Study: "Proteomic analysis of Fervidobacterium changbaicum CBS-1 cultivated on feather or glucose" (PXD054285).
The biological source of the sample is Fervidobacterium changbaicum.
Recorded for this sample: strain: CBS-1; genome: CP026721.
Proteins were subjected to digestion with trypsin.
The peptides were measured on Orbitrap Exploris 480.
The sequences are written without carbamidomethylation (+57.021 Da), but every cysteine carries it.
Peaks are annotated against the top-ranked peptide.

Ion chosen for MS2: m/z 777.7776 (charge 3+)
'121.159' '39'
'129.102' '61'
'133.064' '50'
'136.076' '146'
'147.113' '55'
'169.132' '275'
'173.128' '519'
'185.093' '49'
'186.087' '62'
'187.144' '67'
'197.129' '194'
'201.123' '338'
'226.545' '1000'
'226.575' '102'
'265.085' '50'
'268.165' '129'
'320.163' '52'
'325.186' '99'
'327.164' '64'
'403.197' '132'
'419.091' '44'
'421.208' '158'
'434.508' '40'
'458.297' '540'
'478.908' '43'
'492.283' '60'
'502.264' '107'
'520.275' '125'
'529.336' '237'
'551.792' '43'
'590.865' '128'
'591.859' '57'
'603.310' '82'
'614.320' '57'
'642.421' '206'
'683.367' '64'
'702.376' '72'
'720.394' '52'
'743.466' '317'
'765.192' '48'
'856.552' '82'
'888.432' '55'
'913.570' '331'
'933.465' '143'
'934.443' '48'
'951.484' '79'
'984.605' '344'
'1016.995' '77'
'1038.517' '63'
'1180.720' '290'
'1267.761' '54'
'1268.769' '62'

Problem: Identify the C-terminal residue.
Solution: K, that is, lysine.

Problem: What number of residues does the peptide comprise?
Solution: The peptide has 24 residues.

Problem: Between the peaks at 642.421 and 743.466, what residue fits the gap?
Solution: A difference of 101.045 is observed; it matches threonine (T), residue mass 101.048.

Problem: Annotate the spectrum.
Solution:
| m/z | ion |
|---|---|
| 458.297 | y4+ |
| 173.128 | a2+ |
| 984.605 | y10+ |
| 201.123 | b2+ |
| 913.570 | y9+ |
| 743.466 | y7+ |
| 1180.720 | y12+ |
| 169.132 | internal-PV-CO |
| 529.336 | y5+ |
| 642.421 | y6+ |
| 197.129 | internal-PV |
| 421.208 | b4+ |
| 136.076 | imm Y |
| 933.465 | b10-H2O+ |
| 403.197 | b4-H2O+ |
| 268.165 | internal-PVA |
| 590.865 | y12++ |
| 520.275 | b5+ |
| 502.264 | b5-H2O+ |
| 325.186 | internal-PVAG |
| 856.552 | y8+ |
| 603.310 | b6-H2O+ |
| 951.484 | b10+ |
| 702.376 | b7-H2O+ |
| 1268.769 | y13+ 13C |
| 129.102 | y1-H2O+ |
| 492.283 | a5+ |
| 147.113 | y1+ |
| 1267.761 | y13+ |
| 720.394 | b7+ |
| 320.163 | internal-VYG |
| 185.093 | internal-SP |

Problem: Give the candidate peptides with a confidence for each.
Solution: TVYGVTVSGSLSPVAGLTLAPTLK 0.99

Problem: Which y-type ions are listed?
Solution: y1, y4, y5, y6, y7, y8, y9, y10, y12 and y13.